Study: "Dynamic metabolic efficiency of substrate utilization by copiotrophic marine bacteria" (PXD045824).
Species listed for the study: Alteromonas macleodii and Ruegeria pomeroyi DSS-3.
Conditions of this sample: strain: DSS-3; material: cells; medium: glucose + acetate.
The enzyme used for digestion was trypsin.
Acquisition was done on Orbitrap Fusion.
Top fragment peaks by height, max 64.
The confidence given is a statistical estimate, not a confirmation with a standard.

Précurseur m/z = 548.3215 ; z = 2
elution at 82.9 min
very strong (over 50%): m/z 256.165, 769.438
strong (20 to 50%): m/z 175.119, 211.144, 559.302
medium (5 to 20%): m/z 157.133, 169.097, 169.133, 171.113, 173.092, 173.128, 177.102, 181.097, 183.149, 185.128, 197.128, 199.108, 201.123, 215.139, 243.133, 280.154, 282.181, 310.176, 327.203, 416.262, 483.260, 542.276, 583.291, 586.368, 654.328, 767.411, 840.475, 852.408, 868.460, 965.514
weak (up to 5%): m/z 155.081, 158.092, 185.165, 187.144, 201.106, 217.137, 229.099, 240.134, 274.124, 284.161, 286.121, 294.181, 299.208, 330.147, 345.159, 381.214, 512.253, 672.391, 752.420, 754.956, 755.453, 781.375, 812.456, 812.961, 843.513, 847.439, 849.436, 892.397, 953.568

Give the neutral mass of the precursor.
1094.628 Da [(m/z − 1.00728) × 2].

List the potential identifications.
{"AALAPLPGMVR": "very strong"}

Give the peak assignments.
155.081 [internal-PG], 157.133 [internal-AL-CO], 158.092 [y_1-NH3], 169.097 [internal-AP], 175.119 [y_1], 183.149 [internal-PL-CO], 185.128 [internal-AL], 211.144 [internal-PL], 256.165 [b_3], 280.154 [y_5^2], 282.181 [internal-LAP], 286.121 [internal-PGM], 299.208 [a_4], 327.203 [b_4], 542.276 [y_5-NH3], 559.302 [y_5], 672.391 [y_6], 769.438 [y_7], 840.475 [y_8], 953.568 [y_9]
Looks chimeric with: MPTIAAMAYK [z=2] - 229.099 [b_2], 310.176 [y_2], 330.147 [b_3], 381.214 [y_3], 512.253 [y_4], 583.291 [y_5], 654.328 [y_6], 767.411 [y_7], 868.460 [y_8], 965.514 [y_9]